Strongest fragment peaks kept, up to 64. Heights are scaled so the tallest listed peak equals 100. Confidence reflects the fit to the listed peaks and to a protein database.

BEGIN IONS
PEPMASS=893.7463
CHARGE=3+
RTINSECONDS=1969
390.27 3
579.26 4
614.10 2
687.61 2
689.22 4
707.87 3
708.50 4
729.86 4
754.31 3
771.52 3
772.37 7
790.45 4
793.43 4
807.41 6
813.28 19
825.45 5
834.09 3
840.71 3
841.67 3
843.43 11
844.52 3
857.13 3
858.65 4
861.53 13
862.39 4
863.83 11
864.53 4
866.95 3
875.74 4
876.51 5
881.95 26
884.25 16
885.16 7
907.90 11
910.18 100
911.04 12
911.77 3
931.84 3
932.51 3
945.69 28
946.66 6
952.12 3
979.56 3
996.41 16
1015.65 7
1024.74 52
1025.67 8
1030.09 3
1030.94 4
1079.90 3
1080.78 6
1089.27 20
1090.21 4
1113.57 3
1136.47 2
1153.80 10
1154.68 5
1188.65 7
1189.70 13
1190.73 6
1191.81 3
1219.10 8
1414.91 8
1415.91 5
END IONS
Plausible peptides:
1. EIMEEGTAPGDVTEEMISAHLYTR, 90%
Elemental formula: C113H179N29O42S2 | Precursor error: -1.2 ppm | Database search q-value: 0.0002 | Neutral mass: 2678.217 Da
Labelled peaks: {"b7-H2O": 772.37, "b7": 790.45, "y22³⁺": 813.28, "b8-H2O": 843.43, "b8-H2O iso1": 844.52, "y15²⁺ or b8": 861.53, "b17-H2O²⁺": 907.90, "y16²⁺": 910.18, "y17²⁺": 945.69, "y18²⁺ or b19²⁺": 996.41, "y19²⁺": 1024.74, "y20²⁺": 1089.27, "y21²⁺": 1153.80, "y22²⁺": 1219.10}

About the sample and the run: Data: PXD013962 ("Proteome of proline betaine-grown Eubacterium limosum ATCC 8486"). The sample was sourced from Eubacterium limosum. Anaerobic cultures harvested at OD600 0.45; cryogrinding, RIPA and urea/thiourea lysis, TCA precipitation, trypsin digestion; 2D LC (high-pH C18, 8 fractions, then low-pH C18) on Orbitrap Fusion with CID/ETD ion-trap MS2. Digest: trypsin. Instrument: Orbitrap Fusion. Fragment m/z values are accurate only to about 0.5.